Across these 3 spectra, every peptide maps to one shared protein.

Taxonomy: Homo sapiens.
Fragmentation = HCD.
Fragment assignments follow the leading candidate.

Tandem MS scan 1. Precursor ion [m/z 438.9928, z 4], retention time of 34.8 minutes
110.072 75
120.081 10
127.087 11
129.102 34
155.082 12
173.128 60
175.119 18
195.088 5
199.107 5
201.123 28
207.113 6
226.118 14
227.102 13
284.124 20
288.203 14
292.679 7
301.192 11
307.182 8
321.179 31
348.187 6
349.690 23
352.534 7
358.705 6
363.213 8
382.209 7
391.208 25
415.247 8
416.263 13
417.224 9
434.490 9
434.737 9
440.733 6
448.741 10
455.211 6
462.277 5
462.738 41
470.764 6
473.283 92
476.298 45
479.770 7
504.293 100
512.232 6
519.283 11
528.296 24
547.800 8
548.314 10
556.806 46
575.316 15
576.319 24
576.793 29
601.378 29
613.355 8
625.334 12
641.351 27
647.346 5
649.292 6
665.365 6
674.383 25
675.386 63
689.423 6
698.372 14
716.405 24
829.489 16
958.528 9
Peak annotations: 175.119 is y1, 288.203 is y2, 416.263 is y3, 473.283 is y4, 601.378 is y5, 301.192 is y5++, 716.405 is y6, 358.705 is y6++, 829.489 is y7, 415.247 is y7++, 958.528 is y8, 479.770 is y8++, 528.296 is y9++, 352.534 is y9+++, 556.806 is y10++, 625.334 is y11++, 417.224 is y11+++, 391.208 is b3, 504.293 is b4, 641.351 is b5, 321.179 is b5++, 698.372 is b6, 349.690 is b6++, 462.738 is b8++, 519.283 is b9++, 576.793 is b10++, 292.679 is y5-NH3++, 470.764 is y8-H2O++, 547.800 is y10-H2O++, 363.213 is a3, 476.298 is a4, 613.355 is a5, 434.490 is p-H2O++++, 434.737 is p-NH3++++, 127.087 is internal-GP-CO, 155.082 is internal-GP, 195.088 is internal-HG, 199.107 is internal-PE-CO, 227.102 is internal-PE, 284.124 is internal-GPE, 455.211 is internal-PELD, 110.072 is H immonium, 120.081 is F immonium
Rank 1: RSFLHGPELDKGQLR
Certainty: high, 99%

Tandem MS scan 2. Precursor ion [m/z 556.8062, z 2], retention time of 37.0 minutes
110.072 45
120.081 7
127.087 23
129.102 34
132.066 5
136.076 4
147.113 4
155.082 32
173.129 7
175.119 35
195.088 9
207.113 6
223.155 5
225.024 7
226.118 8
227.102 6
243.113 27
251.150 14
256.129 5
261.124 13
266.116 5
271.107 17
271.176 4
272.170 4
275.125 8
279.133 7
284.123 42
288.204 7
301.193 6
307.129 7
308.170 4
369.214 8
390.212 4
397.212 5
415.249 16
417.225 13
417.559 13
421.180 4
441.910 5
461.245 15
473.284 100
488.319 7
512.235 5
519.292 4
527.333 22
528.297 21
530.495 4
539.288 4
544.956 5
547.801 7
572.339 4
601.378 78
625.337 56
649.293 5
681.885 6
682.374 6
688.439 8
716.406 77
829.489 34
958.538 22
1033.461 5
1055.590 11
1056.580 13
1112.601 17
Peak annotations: 175.119 is y1, 288.204 is y2, 473.284 is y4, 601.378 is y5, 301.193 is y5++, 716.406 is y6, 829.489 is y7, 415.249 is y7++, 958.538 is y8, 1055.590 is y9, 528.297 is y9++, 155.082 is b2, 284.123 is b3, 397.212 is b4, 512.235 is b5, 271.176 is y2-NH3, 519.292 is y9-H2O++, 266.116 is b3-H2O, 127.087 is a2, 256.129 is a3, 369.214 is a4, 547.801 is p-H2O++, 1112.601 is p, 227.102 is internal-PE
Rank 1: GPELDKGQLR
Certainty: high, 99%

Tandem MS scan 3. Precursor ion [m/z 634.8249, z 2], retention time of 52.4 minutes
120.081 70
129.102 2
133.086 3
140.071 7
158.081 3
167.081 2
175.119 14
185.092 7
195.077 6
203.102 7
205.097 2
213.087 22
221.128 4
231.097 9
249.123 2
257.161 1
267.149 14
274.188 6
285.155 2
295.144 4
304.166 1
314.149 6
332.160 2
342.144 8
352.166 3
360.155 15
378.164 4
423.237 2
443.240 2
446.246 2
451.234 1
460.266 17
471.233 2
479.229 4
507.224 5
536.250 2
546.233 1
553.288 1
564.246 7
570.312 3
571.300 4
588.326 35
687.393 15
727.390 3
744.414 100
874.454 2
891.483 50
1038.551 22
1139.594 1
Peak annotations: 175.119 is y1, 274.188 is y2, 460.266 is y3, 588.326 is y4, 687.393 is y5, 744.414 is y6, 891.483 is y7, 446.246 is y7++, 1038.551 is y8, 1139.594 is y9, 231.097 is b2, 378.164 is b3, 257.161 is y2-NH3, 443.240 is y3-NH3, 570.312 is y4-H2O, 571.300 is y4-NH3, 727.390 is y6-NH3, 874.454 is y7-NH3, 213.087 is b2-H2O, 360.155 is b3-H2O, 507.224 is b4-H2O, 564.246 is b5-H2O, 203.102 is a2, 205.097 is internal-FG, 221.128 is internal-TF-CO, 249.123 is internal-TF, 267.149 is internal-FF-CO, 285.155 is internal-GVQ, 295.144 is internal-FF, 304.166 is internal-FGV, 352.166 is internal-FFG, 451.234 is internal-FFGV, 471.233 is internal-GVQW, 120.081 is F immonium
Rank 1: ETFFGVQWVR
Certainty: high, 99%

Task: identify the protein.
CD70 antigen (CD70, P32970).

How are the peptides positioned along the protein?
RSFLHGPELDKGQLR (83-97), GPELDKGQLR (88-97), ETFFGVQWVR (183-192).

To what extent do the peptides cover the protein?
13% of the sequence (25 out of 193 residues).